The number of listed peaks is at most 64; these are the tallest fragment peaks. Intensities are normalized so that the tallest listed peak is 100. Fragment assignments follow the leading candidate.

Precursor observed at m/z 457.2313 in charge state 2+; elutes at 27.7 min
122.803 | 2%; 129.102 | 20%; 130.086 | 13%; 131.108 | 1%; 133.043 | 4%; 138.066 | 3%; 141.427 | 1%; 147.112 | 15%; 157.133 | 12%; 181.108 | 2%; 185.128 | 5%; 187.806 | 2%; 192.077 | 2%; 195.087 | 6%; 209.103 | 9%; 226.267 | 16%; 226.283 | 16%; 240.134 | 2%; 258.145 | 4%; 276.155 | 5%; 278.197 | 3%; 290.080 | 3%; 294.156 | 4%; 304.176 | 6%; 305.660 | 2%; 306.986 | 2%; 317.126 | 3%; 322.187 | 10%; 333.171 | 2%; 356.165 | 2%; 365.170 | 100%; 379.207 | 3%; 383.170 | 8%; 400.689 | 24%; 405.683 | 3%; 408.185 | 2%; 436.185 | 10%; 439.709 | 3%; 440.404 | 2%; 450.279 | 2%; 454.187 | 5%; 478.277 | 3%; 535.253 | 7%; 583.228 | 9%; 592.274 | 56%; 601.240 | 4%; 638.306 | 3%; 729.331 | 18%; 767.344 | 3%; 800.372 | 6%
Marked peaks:
- 365.17: y6++
- 592.27: y5
- 400.69: y7++
- 129.10: y1-H2O
- 729.33: y6
- 147.11: y1
- 130.09: y1-NH3
- 157.13: a2
- 322.19: b3
- 436.19: y3
- 209.10: int. AH
- 535.25: y4
- 304.18: b3-H2O
- 800.37: y7
- 195.09: int. HG
- 185.13: b2
- 276.16: y2
- 454.19: int. HGVC(cam)
- 294.16: int. HGV
- 258.15: y2-H2O
- 133.04: Imm-C(cam)
- 379.21: b4
- 767.34: b7
- 290.08: int. C(cam)E
- 317.13: int. GVC(cam)
- 478.28: b5
- 638.31: b6
- 181.11: int. AH-CO
- 356.17: y6-H2O++
- 450.28: a5
Best candidate: LAHGVC(cam)EK (confidence 0.99)
Molecular formula: C38H64N12O12S
Calculated mass: 912.4487 Da
Share of listed intensity explained: 81%
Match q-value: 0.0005
Measured neutral mass: 912.448 Da

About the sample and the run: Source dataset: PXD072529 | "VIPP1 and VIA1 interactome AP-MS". The study's record names Synechocystis sp. PCC 6803 and Chlamydomonas reinhardtii. The sample: extract: co-immunoprecipitation eluate, in-gel trypsin digest. Protease: trypsin. Fragmentation used: HCD.